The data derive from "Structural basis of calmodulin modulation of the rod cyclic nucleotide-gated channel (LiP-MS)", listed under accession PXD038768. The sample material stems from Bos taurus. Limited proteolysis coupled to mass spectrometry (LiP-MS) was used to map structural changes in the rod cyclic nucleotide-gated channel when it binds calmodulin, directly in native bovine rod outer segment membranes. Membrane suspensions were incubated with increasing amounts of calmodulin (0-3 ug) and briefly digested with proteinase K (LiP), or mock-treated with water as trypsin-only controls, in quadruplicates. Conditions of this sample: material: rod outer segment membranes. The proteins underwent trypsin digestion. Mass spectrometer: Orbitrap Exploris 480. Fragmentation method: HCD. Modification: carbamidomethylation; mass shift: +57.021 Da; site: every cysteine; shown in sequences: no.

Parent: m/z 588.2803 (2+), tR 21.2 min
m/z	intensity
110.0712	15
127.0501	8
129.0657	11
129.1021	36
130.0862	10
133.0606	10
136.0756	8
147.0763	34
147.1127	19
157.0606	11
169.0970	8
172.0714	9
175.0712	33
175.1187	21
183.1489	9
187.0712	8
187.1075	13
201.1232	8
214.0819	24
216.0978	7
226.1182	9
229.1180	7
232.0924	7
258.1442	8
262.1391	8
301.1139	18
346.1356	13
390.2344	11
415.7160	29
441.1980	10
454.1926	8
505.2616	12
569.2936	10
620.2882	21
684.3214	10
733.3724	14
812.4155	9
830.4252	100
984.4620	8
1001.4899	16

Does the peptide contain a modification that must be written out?
Yes, the peptide is modified: deamidation on N7.

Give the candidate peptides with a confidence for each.
SSGNPLN(+0.98)DKDK, confident, 99%

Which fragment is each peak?
129.1021  y1-H2O
130.0862  y1-NH3
147.0763  a2
147.1127  y1
157.0606  b2-H2O
172.0714  internal GN
175.0712  b2
201.1232  internal LN(+0.98)-CO
214.0819  b3-H2O
229.1180  internal LN(+0.98)
232.0924  b3
262.1391  y2
346.1356  b4
390.2344  y3
415.7160  y7++
441.1980  internal PLN(+0.98)D
505.2616  y4
569.2936  internal PLN(+0.98)DK
620.2882  y5
684.3214  internal PLN(+0.98)DKD
733.3724  y6
812.4155  y7-H2O
830.4252  y7
984.4620  y9-NH3
1001.4899  y9

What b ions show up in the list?
b2, b3 and b4.